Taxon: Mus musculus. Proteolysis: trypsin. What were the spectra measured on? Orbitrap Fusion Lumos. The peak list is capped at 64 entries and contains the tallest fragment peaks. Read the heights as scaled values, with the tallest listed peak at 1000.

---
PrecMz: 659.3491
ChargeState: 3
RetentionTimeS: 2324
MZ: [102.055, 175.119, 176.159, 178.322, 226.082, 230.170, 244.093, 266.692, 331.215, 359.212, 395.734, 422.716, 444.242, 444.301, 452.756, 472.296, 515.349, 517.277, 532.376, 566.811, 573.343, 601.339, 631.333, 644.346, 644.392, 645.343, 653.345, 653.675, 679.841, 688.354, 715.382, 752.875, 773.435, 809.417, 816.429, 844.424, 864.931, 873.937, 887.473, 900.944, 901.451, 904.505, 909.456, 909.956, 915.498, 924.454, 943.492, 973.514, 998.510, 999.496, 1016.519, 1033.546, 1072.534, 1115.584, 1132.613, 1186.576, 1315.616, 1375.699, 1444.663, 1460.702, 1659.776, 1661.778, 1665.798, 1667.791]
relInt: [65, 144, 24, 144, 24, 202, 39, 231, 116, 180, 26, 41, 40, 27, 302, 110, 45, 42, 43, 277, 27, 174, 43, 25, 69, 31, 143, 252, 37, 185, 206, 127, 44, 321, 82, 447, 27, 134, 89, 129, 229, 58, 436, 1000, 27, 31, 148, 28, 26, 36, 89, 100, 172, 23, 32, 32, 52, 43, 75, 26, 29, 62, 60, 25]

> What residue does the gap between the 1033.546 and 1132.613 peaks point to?
Here the gap is 99.067, a match for valine (V) with its residue mass of 99.068.

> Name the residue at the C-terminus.
Arginine (R).

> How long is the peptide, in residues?
12 residues in total.

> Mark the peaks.
y1 175.119; y2 532.376; y2++ 266.692; y3++ 331.215; y4++ 395.734; y5 904.505; y5++ 452.756; y6 1033.546; y6++ 517.277; y7 1132.613; y7++ 566.811; y8++ 631.333; y9 1375.699; y9++ 688.354; y10++ 752.875; y11++ 809.417; b1 359.212; b2 472.296; b3 601.339; b4 715.382; b5 844.424; b6 943.492; b7 1072.534; b8 1186.576; b9 1315.616; b10 1444.663; y2-NH3 515.349; y3-NH3 644.392; y4-NH3 773.435; y5-NH3 887.473; y5-NH3++ 444.242; y6-NH3 1016.519; y7-NH3 1115.584; y9-NH3++ 679.841; a2 444.301; a3 573.343; a5 816.429; a6 915.498; precursor-H2O+++ 653.345; precursor-NH3+++ 653.675; EN-H2O internal 226.082; EN internal 244.093; imm E 102.055; tag ion 230.170

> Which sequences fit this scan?
(tmt)-ELENEVENEQ(deam)K(tmt)R
Conf.: 0.99
Not ruled out: none

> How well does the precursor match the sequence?
Calculation gives m/z 659.3494, hence an error of -0.5 ppm.

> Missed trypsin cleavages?
Yes; the enzyme missed 1, after K11.